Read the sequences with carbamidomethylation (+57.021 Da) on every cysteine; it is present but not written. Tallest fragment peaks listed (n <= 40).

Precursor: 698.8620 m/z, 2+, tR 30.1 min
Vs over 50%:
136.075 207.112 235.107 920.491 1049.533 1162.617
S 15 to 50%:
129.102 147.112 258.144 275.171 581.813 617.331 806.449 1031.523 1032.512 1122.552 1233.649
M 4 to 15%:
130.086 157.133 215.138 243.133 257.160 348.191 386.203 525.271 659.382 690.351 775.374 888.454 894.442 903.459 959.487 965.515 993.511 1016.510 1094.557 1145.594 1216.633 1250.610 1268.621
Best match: YAIENFRVEQK
Match probability: 0.99
Explained intensity: 94% | Backbone bonds with an ion: 10 of 10 | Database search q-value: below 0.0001 | Observed mass: 1395.709 Da
Fragment matches: y1-18 at 129.102 | y1-17 at 130.086 | imm Y at 136.075 | y1 at 147.112 | a2 at 207.112 | IE-28 internal at 215.138 | b2 at 235.107 | IE internal at 243.133 | y2-18 at 257.160 | y2-17 at 258.144 | y2 at 275.171 | b3 at 348.191 | y3-18 at 386.203 | y8^2 at 525.271 | y9^2 at 581.813 | y10^2 at 617.331 | y5 at 659.382 | precursor-17^2 at 690.351 | y6 at 806.449 | b7 at 894.442 | y7-17 at 903.459 | y7 at 920.491 | a8 at 965.515 | b8 at 993.511 | y8-18 at 1031.523 | y8-17 at 1032.512 | y8 at 1049.533 | a9 at 1094.557 | b9 at 1122.552 | y9-17 at 1145.594 | y9 at 1162.617 | y10-17 at 1216.633 | y10 at 1233.649 | b10 at 1250.610

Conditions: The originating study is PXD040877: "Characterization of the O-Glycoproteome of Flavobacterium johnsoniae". Origin (species): Flavobacterium johnsoniae UW101. Conditions of this sample: strain: UW101; extract: SDS-PAGE gel bands, trypsin digest. The sample was digested using trypsin. Note that the instrument was Orbitrap Fusion Lumos.